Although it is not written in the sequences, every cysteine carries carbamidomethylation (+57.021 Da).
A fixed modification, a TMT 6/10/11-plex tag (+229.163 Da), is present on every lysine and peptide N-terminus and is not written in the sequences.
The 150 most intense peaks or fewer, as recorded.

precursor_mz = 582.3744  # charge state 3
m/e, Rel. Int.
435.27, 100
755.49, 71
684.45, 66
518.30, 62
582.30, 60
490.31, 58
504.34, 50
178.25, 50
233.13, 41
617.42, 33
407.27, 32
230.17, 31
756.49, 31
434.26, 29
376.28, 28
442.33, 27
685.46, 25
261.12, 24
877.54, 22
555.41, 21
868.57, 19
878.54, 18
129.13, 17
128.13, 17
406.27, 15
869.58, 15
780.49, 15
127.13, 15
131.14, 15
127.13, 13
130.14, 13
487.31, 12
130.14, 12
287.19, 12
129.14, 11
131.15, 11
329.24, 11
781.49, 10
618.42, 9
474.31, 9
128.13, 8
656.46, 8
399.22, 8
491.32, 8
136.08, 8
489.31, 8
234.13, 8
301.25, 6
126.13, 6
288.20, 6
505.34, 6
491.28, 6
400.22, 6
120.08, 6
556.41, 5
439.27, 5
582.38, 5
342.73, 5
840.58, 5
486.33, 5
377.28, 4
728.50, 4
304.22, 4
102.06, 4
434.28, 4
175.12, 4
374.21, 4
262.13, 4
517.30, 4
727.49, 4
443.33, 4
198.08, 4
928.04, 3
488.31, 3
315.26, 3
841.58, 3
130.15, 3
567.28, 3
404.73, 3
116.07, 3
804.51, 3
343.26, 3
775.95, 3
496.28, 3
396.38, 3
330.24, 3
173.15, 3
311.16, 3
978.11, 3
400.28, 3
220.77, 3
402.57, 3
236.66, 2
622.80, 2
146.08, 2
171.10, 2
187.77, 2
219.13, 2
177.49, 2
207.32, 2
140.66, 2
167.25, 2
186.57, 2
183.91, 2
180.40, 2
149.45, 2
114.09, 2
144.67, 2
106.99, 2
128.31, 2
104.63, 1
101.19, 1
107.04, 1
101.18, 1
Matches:
1. VLIEALPYIQK [99%]
Precursor error: +6.3 ppm; Matched intensity: 59%; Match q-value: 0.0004; Protein match: Acetylglutamate kinase (argB, B8FWU9); Protein's organism: Desulfitobacterium hafniense; Order not shown by the fragments: none
Peak labels: 102.06 is imm. E, 126.13 is tag reporter, 127.13 is tag reporter, 127.13 is tag reporter, 128.13 is tag reporter, 128.13 is tag reporter, 129.13 is tag reporter, 129.14 is tag reporter, 130.14 is tag reporter, 130.14 is tag reporter, 130.15 is tag reporter, 131.14 is tag reporter, 131.15 is tag reporter, 136.08 is imm. Y, 230.17 is whole tag, 301.25 is a1, 329.24 is b1, 330.24 is b1+i, 374.21 is internal LPY, 376.28 is y1, 377.28 is y1+i, 435.27 is y9^3, 439.27 is y5^2, 442.33 is b2, 443.33 is b2+i, 486.33 is y2-H2O, 487.31 is y2-NH3, 488.31 is y2-NH3+i, 504.34 is y2, 505.34 is y2+i, 555.41 is b3, 556.41 is b3+i, 617.42 is y3, 618.42 is y3+i, 656.46 is a4, 684.45 is b4, 685.46 is b4+i, 727.49 is a5, 755.49 is b5, 756.49 is b5+i, 780.49 is y4, 781.49 is y4+i, 840.58 is a6, 841.58 is a6+i, 868.57 is b6, 869.58 is b6+i, 877.54 is y5, 878.54 is y5+i

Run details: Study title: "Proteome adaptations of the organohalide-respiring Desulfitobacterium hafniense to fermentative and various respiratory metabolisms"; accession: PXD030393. Organism of origin: Desulfitobacterium hafniense DCB-2. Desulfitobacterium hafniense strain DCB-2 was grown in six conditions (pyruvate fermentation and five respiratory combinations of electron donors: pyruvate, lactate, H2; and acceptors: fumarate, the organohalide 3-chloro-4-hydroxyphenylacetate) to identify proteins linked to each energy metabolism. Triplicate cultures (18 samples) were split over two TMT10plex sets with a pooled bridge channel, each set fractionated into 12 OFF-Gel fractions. Sample conditions: strain: DCB-2; material: cells; extract: OFF-Gel peptide fraction; fraction: 07. Proteins were proteolysed with trypsin. Peptides were fragmented with HCD and the spectra were recorded on Orbitrap Fusion Lumos.